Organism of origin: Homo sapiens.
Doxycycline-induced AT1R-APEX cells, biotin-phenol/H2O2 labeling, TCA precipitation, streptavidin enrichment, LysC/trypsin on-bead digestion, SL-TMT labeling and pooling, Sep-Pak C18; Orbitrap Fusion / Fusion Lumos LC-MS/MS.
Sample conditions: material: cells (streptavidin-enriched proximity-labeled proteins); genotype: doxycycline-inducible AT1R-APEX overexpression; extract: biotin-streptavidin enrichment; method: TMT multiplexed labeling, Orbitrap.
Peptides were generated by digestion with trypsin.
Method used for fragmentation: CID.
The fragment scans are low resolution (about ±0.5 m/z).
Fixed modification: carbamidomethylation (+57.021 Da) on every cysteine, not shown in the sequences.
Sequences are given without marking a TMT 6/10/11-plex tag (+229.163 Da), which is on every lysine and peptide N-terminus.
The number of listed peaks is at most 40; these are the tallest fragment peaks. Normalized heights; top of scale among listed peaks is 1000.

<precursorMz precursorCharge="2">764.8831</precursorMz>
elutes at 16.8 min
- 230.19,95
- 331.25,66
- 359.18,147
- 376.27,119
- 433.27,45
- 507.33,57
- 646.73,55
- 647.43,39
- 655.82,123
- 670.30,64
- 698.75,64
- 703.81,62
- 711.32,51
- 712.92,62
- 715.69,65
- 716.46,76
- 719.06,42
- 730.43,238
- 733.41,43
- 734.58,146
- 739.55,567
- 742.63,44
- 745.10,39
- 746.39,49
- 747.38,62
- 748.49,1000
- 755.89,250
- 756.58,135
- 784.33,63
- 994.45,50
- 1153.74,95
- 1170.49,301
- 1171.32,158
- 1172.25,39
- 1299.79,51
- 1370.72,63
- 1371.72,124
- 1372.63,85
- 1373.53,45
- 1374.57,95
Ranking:
1. EPCENYMK, probability 0.99
Mods: only the fixed ones | Formula: C60[13C]8H107N13[15N]2O20S2 | Precursor error: +3.2 ppm | Order not shown by the fragments: P2-E4
Assigned peaks:
mz,ion
331.25,a1
359.18,b1
376.27,y1
507.33,y2
670.30,y3
755.89,prec-H2O 2+
784.33,y4
994.45,a6
1170.49,y7
1171.32,y7 iso1